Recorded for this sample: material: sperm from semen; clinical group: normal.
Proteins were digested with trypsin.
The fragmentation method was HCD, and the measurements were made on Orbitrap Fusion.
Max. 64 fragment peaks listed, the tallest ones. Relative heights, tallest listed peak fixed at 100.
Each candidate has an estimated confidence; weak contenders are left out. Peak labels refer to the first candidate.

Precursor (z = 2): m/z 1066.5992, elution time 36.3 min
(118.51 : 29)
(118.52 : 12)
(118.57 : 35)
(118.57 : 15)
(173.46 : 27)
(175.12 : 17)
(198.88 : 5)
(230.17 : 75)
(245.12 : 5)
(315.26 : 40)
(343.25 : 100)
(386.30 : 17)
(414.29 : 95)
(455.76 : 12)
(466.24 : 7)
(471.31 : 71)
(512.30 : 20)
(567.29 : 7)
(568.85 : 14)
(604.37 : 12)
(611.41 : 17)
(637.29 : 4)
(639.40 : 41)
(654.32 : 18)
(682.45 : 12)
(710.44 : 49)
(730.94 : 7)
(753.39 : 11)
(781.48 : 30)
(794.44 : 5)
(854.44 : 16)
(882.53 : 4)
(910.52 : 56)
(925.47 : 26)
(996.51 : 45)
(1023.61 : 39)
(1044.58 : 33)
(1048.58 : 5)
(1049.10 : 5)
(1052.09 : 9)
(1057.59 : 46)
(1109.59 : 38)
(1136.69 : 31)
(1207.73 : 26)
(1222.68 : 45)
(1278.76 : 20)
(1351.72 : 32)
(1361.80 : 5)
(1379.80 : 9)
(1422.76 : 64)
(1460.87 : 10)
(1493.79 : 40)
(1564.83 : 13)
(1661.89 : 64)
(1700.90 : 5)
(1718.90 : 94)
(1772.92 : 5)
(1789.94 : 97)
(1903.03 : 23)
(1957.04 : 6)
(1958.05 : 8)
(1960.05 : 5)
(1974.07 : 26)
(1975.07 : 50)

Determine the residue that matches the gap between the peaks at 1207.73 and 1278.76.
Gap of 71.03 observed, consistent with residue mass 71.04 for alanine (A).

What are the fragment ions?
175.12	y1
230.17	whole tag
245.12	y2-NH3
315.26	a1
343.25	b1
386.30	a2
414.29	b2
466.24	y4
471.31	b3
567.29	y5
611.41	a5
637.29	y6-NH3
639.40	b5
654.32	y6
682.45	a6
710.44	b6
753.39	y7
781.48	b7
854.44	y8
882.53	a8
910.52	b8
925.47	y9
996.51	y10
1023.61	b9
1057.59	precursor-H2O++
1109.59	y11
1136.69	b10
1207.73	b11
1222.68	y12
1278.76	b12
1351.72	y13
1361.80	b13-H2O
1379.80	b13
1422.76	y14
1460.87	b14-H2O
1493.79	y15
1564.83	y16
1661.89	y17
1700.90	y18-H2O
1718.90	y18
1772.92	y19-NH3
1789.94	y19

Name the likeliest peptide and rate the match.
[TMT6plex]-LAGPAAAELLAATVSTGFSR, very strong

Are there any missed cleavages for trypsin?
Zero.

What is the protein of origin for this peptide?
Protein MENT (MENT, Q9BUN1), residues 77 to 96.

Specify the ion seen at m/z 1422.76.
Ion y14 is the peak at m/z 1422.76: the last 14 residues (AELLAATVSTGFSR), charge 1+.

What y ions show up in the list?
y1, y4, y5, y6, y7, y8, y9, y10, y11, y12, y13, y14, y15, y16, y17, y18 and y19.